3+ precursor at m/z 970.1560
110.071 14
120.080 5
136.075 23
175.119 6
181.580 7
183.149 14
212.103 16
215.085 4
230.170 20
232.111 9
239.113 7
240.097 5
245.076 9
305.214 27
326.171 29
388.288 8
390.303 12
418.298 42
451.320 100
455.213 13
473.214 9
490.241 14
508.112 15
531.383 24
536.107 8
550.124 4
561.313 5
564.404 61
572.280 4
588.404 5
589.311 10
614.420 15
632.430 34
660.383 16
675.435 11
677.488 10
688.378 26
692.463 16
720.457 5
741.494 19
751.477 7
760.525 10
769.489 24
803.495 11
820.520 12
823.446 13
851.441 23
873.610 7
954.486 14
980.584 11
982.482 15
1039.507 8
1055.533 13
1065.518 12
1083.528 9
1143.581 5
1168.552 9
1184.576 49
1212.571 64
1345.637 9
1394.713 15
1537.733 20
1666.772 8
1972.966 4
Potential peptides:
1. RGFEVVYMTEPIDEYC[Carbamidomethyl]VQQLK[TMTpro] (confidence 0.99)
Molecular formula: C124[13C]7H203N29[15N]2O39S2
Error: -0.3 ppm
Bonds covered: 13 of 20
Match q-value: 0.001
Protein: Heat shock protein HSP 90-beta (Hsp90ab1, P11499)
Order not shown by the fragments: R1-E4, P11-D13, Y15-V17
Assignments: Imm-F (120.080), Imm-Y (136.075), DE internal (245.076), whole tag (305.214), PID internal (326.171), y1 (451.320), EPID internal (455.213), b4-NH3 (473.214), b4 (490.241), a5 (561.313), y2 (564.404), b5-NH3 (572.280), b5 (589.311), a6 (660.383), y3-NH3 (675.435), b6 (688.378), y3 (692.463), y4-NH3 (803.495), y4 (820.520), a7 (823.446), b7 (851.441), a8 (954.486), b8 (982.482), a9 (1055.533), b9-H2O (1065.518), b9 (1083.528), a10 (1184.576), b10 (1212.571), b13 (1537.733), b14 (1666.772)

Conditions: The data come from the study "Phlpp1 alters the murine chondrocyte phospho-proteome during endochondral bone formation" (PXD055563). The biological source of the sample is Mus musculus. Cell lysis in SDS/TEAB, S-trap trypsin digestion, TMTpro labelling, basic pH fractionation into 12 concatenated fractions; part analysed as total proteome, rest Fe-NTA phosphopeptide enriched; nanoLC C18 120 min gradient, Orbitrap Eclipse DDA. Sample details: material: chondrocytes; extract: total protein (unenriched); fraction: 08. Protease for the digest: trypsin.